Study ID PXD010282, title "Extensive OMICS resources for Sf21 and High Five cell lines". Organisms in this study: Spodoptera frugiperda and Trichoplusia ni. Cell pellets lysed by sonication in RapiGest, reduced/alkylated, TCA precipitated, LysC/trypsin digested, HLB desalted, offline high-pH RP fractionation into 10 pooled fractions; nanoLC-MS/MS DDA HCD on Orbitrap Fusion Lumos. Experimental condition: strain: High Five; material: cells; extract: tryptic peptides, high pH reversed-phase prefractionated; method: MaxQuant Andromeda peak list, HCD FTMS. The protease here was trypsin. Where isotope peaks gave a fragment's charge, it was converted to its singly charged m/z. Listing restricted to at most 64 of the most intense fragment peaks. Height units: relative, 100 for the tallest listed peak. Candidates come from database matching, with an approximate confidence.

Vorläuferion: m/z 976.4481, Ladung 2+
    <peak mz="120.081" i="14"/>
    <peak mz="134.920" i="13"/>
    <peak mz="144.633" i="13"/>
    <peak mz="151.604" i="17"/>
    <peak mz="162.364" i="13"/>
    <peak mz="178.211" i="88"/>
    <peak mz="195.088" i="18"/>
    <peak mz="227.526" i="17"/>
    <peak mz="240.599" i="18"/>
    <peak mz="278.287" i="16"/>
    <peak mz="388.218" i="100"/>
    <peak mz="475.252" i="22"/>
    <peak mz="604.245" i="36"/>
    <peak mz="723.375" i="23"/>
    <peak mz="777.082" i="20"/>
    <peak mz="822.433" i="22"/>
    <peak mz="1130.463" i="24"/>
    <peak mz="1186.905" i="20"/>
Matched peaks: 388.218 (y4) | 475.252 (y5) | 723.375 (y7) | 822.433 (y8) | 1130.463 (b10) | 195.088 (internal-GH) | 120.081 (imm. F)
Peptide candidates:
* FQGHDEAVMDVTFSPSGK (60%)
Neutral mass: 1950.882 Da